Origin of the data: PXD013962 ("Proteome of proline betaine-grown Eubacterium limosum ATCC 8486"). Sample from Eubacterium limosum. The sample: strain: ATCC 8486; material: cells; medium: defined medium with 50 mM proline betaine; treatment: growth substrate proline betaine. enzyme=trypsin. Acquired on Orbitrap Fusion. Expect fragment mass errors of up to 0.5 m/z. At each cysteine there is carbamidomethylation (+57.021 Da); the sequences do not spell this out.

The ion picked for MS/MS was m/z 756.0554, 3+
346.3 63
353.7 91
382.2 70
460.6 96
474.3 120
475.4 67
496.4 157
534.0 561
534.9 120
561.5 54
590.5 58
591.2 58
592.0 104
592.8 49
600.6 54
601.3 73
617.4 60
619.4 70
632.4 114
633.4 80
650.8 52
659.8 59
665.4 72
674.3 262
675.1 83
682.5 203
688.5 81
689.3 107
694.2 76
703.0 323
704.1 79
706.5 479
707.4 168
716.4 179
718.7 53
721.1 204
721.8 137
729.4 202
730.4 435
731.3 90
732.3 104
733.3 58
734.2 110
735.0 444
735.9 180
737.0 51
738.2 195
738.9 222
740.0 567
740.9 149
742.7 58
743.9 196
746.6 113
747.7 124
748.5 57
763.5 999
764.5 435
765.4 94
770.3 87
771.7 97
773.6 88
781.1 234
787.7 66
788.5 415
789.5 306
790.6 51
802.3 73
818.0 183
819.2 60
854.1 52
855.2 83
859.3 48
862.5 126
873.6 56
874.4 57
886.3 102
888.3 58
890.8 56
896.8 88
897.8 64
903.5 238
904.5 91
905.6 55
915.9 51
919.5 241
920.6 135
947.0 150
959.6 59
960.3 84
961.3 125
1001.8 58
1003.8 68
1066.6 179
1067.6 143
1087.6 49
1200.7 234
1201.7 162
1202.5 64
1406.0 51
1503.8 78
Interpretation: FVVGASAGVDPSIM(ox)GVGPIFSSR, probability 99%
Elemental formula: C101H160N26O31S
Explained intensity: 54%
Cleavages seen: 15 of 22
Protein's organism: Eubacterium limosum
Observed mass: 2265.144 Da
Order not fixed by the main ion series: F1-V3, G4-A5, P11-S12, P18-I19, S21-R23
Fragment matches:
  346.3 b3
  353.7 y6(2+)
  382.2 y7(2+)
  460.6 y9(2+)
  474.3 b5
  496.4 y4
  534.0 y10(2+)
  561.5 b6
  590.5 y11(2+)
  592.0 b13-H2O(2+)
  632.4 b7
  665.4 b14-H2O(2+)
  674.3 b14(2+)
  682.5 y13(2+)
  688.5 y6-H2O
  689.3 b8
  703.0 b15(2+)
  706.5 y6
  707.4 y6 isotope
  740.0 y14(2+)
  763.5 y7
  764.5 y7 isotope
  788.5 b9
  818.0 y16(2+)
  862.5 y8
  886.3 b19(2+)
  903.5 b10
  904.5 b10 isotope
  919.5 y9
  920.6 y9 isotope
  959.6 b20(2+)
  961.3 y20(2+)
  1066.6 y10
  1067.6 y10 isotope
  1087.6 b12
  1200.7 b13
  1201.7 b13 isotope
  1503.8 b16